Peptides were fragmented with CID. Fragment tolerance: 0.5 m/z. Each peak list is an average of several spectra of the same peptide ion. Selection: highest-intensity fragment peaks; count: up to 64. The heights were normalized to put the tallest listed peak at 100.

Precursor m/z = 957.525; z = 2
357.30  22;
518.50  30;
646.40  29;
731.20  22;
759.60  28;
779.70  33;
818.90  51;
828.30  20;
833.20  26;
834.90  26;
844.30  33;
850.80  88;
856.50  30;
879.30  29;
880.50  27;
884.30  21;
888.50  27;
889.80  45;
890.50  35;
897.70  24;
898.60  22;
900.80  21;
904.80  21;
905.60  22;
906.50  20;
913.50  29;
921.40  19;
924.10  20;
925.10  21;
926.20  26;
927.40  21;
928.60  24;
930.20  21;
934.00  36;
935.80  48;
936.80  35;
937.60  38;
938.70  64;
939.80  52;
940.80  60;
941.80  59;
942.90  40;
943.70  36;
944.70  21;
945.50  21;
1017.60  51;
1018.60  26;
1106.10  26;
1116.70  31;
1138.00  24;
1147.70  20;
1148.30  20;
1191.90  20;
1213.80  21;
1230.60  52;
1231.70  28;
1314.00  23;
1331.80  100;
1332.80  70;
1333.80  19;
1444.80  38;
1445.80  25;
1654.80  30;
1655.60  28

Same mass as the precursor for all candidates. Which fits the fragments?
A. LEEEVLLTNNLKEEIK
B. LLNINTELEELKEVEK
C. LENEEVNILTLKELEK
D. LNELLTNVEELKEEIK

Selected: D, LNELLTNVEELKEEIK. b and y ions that find a matching peak: 8 for A, 5 for B, 9 for C and 17 for D.

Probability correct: 99%
Assigned peaks:
b3: 357.30
y4: 518.50
y5: 646.40
y6: 759.60
y13^2: 779.70
y14^2: 844.30
y7: 888.50
b8: 897.70
y8: 1017.60
y8 iso1: 1018.60
y9: 1116.70
y10: 1230.60
y10 iso1: 1231.70
y11: 1331.80
y11 iso1: 1332.80
y12: 1444.80
y12 iso1: 1445.80
b14: 1654.80